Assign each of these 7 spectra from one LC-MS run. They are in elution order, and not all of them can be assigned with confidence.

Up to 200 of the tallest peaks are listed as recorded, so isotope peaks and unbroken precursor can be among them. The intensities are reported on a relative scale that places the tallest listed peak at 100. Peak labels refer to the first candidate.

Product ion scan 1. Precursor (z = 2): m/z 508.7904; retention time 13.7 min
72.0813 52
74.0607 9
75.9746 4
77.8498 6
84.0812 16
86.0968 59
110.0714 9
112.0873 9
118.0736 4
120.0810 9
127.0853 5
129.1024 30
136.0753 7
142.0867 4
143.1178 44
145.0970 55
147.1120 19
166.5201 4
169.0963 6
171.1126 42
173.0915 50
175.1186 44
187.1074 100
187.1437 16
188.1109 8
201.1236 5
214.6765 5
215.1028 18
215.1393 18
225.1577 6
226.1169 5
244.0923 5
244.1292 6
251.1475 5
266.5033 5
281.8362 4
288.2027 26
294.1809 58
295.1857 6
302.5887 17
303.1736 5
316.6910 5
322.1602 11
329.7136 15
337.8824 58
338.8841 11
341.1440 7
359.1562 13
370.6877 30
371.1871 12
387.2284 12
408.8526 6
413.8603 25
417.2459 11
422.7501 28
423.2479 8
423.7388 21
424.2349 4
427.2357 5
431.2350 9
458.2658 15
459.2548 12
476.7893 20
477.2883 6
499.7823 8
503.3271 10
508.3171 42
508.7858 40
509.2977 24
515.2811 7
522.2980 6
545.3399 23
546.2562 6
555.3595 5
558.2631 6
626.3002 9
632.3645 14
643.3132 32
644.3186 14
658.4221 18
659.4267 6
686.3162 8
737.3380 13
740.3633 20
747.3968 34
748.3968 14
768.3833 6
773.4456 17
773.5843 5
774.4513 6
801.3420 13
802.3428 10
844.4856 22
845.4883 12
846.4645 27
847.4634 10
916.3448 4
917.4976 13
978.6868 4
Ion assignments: a1 = 74.06, imm. K-NH3 = 84.08, imm. L/I = 86.10, imm. R-NH3 = 112.09, a2 = 145.10, b2 = 173.09, y1 = 175.12, b3-H2O = 226.12, b3 = 244.13, y2 = 288.20, y5^2 = 329.71, b4-H2O = 341.14, b4 = 359.16, y6^2 = 387.23, y3 = 417.25, y7^2 = 422.75, y7^2+i = 423.25, y8^2 = 458.27, precursor-H2O^2 = 499.78, precursor^2 = 508.79, y4 = 545.34, y5 = 658.42, y5+i = 659.43, y6 = 773.45, y6+i = 774.45, y7 = 844.49, y7+i = 845.49
Sequence: TAADIKEIR
Reliability: 0.99
Explained intensity: 33%

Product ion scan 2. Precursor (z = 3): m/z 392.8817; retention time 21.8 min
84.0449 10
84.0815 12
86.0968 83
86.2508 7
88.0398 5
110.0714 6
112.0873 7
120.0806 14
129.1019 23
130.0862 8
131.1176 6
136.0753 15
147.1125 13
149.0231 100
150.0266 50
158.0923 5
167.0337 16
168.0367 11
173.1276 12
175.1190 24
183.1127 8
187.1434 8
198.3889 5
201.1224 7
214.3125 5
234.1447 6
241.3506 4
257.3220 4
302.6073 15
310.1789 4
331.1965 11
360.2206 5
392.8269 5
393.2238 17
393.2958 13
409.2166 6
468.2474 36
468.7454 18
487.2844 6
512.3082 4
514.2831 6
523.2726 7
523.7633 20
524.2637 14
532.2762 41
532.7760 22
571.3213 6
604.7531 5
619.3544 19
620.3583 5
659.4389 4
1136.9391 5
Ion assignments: imm. Q-NH3 = 84.04, imm. L/I = 86.10, imm. R-NH3 = 112.09, imm. F = 120.08, y1-NH3 = 158.09, y1 = 175.12, y5^2 = 310.18, y3 = 409.22, y7^2 = 468.25, y7^2+i = 468.75, y8-H2O^2 = 523.27, y8-NH3^2 = 523.76, y8-NH3^2+i = 524.26, y8^2 = 532.28, y8^2+i = 532.78, y5 = 619.35, y5+i = 620.36
Sequence: IQC[+57.0215]RPIFSR
Reliability: 0.99
Explained intensity: 44%

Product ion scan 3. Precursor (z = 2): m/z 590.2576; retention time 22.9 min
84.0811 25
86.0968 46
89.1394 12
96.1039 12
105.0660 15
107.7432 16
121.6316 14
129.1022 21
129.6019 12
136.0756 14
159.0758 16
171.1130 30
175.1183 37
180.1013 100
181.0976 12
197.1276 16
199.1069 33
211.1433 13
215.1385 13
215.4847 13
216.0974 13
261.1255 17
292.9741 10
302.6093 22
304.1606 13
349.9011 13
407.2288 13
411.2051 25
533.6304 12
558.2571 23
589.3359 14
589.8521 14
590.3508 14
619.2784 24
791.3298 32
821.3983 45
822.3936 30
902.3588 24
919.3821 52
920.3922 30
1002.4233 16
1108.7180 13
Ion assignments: imm. L/I = 86.10, y1 = 175.12, b2-CH4SO = 197.13, b2 = 261.13, y2 = 304.16, precursor-CH4SO^2 = 558.26, y4 = 619.28, y6 = 791.33, y7-NH3 = 902.36, y7 = 919.38, y7+i = 920.39, y8-CH4SO = 1002.42
Sequence: LM[+15.9949]QGDEWER
Reliability: 0.99
Explained intensity: 35%

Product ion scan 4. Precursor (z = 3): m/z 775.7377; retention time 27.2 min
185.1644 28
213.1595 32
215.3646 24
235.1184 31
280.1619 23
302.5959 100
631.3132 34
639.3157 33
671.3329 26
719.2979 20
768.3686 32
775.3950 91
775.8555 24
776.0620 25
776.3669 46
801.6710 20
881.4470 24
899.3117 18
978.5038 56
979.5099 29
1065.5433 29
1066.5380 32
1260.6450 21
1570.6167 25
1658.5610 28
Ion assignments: a2 = 185.16, b2 = 213.16, int PH = 235.12, y5 = 631.31, y18^3 = 671.33, y6 = 768.37, y7 = 881.45, y8 = 978.50, y8+i = 979.51, y9 = 1065.54, y9+i = 1066.54, b12 = 1260.65
Sequence: LVTPHAEPTTNVSPIHAEQQR
Reliability: 0.90
Explained intensity: 44%

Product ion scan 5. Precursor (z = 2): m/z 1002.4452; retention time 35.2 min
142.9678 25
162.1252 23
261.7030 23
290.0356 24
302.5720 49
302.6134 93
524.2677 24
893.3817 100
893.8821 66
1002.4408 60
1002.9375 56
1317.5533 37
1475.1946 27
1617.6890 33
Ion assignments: b5 = 524.27, y14^2 = 893.38, y14^2+i = 893.88, precursor^2 = 1002.44, precursor^2+i = 1002.94, y10 = 1317.55, y12 = 1617.69
Sequence: AFPAHYEFEDRYEDSK
Reliability: 0.90
Explained intensity: 59%

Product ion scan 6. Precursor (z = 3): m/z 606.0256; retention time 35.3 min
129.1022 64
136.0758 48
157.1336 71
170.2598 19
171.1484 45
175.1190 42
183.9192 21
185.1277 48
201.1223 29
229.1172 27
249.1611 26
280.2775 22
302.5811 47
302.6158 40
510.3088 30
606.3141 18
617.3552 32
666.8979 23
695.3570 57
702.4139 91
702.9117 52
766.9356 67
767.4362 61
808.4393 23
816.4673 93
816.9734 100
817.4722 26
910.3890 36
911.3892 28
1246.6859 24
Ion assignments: a2 = 157.13, y1 = 175.12, b2 = 185.13, int VE-CO = 201.12, int VE = 229.12, y8^2 = 510.31, y10^2 = 617.36, y11^2 = 666.90, y12^2 = 702.41, y12^2+i = 702.91, y13^2 = 766.94, y13^2+i = 767.44, y14^2 = 816.47, y14^2+i = 816.97, y14^2+2i = 817.47
Sequence: AIVEAVVDRIPNHVKR
Reliability: 0.90
Explained intensity: 60%

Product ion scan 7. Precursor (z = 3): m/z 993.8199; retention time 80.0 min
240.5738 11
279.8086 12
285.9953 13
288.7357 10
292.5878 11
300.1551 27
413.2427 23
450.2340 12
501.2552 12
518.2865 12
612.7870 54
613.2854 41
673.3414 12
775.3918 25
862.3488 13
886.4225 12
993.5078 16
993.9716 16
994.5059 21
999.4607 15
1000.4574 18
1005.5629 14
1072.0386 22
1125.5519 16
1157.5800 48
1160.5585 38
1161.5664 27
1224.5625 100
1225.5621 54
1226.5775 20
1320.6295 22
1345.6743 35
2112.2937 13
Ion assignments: b3 = 300.16, b4 = 413.24, y5 = 518.29, y11^2 = 612.79, y11^2+i = 613.29, y9 = 999.46, y9+i = 1000.46, y11 = 1224.56, y11+i = 1225.56
Sequence: GIEIINGVVLSDEEWTPQNGYM[+15.9949]TAAQK
Reliability: 0.60
Alternative assignments: other (prob. 0.40)

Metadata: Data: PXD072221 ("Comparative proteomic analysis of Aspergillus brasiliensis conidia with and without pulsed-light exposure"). Sample from Aspergillus brasiliensis CBS 101740. Proteolysis: trypsin. The data come from Q Exactive HF.